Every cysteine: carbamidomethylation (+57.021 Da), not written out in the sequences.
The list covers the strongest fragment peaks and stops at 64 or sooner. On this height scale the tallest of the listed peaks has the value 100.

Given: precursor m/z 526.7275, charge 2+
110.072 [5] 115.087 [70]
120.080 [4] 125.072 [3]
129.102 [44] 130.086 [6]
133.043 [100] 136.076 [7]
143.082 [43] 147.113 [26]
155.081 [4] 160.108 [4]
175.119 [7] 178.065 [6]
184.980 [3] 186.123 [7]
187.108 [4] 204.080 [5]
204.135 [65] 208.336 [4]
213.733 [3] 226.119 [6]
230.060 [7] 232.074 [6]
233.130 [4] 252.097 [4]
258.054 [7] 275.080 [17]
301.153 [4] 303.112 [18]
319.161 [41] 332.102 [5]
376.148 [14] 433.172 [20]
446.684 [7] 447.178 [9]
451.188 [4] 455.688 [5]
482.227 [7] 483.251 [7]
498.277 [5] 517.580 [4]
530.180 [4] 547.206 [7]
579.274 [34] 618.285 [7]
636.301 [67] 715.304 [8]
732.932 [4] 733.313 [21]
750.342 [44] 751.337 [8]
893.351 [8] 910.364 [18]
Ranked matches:
- AACNGPYDGK (confidence 99%)
PTMs: only the fixed ones
Chemical formula: C43H65N13O16S
Theoretical neutral mass: 1051.4393 Da
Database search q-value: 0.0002
Annotation: 115.09 (a2), 125.07 (b2-H2O), 129.10 (y1-H2O), 130.09 (y1-NH3), 133.04 (C(cam) immonium), 136.08 (Y immonium), 143.08 (b2), 147.11 (y1), 155.08 (int GP), 186.12 (y2-H2O), 187.11 (y2-NH3), 204.08 (int AC-CO), 204.14 (y2), 232.07 (int AC), 275.08 (int CN), 301.15 (y3-H2O), 303.11 (b3), 319.16 (y3), 332.10 (int CNG), 376.15 (int PYD), 433.17 (int GPYD), 446.68 (y8-H2O(2+)), 447.18 (y8-NH3(2+)), 455.69 (y8(2+)), 482.23 (y4), 579.27 (y5), 618.29 (y6-H2O), 636.30 (y6), 733.31 (y7-NH3), 750.34 (y7), 893.35 (y8-NH3)

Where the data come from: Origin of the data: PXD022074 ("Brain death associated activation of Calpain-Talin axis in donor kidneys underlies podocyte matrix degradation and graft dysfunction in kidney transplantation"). The origin of the sample is Homo sapiens. The protease used was trypsin. The data come from Q Exactive HF.